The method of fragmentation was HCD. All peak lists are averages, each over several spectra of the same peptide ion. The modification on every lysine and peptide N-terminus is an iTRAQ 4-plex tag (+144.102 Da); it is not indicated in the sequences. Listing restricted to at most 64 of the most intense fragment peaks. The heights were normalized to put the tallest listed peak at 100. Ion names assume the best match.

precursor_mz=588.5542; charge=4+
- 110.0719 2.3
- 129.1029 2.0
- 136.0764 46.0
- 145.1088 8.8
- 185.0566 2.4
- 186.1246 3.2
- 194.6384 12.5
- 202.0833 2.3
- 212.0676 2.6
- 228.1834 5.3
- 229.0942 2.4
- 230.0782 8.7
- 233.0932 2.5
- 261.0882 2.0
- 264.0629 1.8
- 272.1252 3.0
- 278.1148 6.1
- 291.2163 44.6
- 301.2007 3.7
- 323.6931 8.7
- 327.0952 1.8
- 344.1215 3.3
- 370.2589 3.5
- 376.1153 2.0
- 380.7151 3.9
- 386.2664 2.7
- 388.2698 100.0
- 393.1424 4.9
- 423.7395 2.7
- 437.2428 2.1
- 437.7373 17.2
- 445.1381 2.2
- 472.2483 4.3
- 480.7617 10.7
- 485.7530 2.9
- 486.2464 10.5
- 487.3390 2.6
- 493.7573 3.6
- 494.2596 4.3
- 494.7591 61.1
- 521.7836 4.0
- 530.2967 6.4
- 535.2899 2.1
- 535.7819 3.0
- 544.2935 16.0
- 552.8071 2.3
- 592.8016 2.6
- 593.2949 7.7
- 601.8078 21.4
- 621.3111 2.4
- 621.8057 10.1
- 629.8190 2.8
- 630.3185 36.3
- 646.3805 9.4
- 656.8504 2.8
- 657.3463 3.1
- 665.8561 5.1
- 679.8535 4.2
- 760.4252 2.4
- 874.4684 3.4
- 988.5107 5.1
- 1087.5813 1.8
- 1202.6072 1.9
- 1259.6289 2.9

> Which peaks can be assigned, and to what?
m/z 136.0764: imm(Y)
m/z 145.1088: tag ion
m/z 186.1246: y2-NH3++
m/z 194.6384: y2++
m/z 202.0833: ND-CO internal
m/z 229.0942: NN internal
m/z 230.0782: ND internal
m/z 272.1252: VDG internal
m/z 278.1148: YN internal
m/z 291.2163: y1
m/z 323.6931: b3++
m/z 344.1215: NDN internal
m/z 370.2589: y2-H2O
m/z 380.7151: b4++
m/z 388.2698: y2
m/z 393.1424: YND internal
m/z 437.7373: b5++
m/z 485.7530: b6-H2O++
m/z 486.2464: b6-NH3++
m/z 487.3390: y3
m/z 494.7591: b6++
m/z 535.2899: b7-H2O++
m/z 535.7819: b7-NH3++
m/z 544.2935: b7++
m/z 592.8016: b8-H2O++
m/z 593.2949: b8-NH3++
m/z 601.8078: b8++
m/z 621.3111: b9-H2O++
m/z 621.8057: b9-NH3++
m/z 630.3185: b9++
m/z 646.3805: b3
m/z 679.8535: b10++
m/z 760.4252: b4
m/z 874.4684: b5
m/z 988.5107: b6
m/z 1087.5813: b7
m/z 1202.6072: b8
m/z 1259.6289: b9

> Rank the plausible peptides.
KNDNNNVDGVYNDNVPK
Conf.: very high, 99%

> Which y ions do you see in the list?
y1, y2 and y3.

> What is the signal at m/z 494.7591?
Peak m/z 494.7591 -> b6++: the first 6 residues (KNDNNN), charge 2+.

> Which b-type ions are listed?
b3, b4, b5, b6, b7, b8, b9 and b10.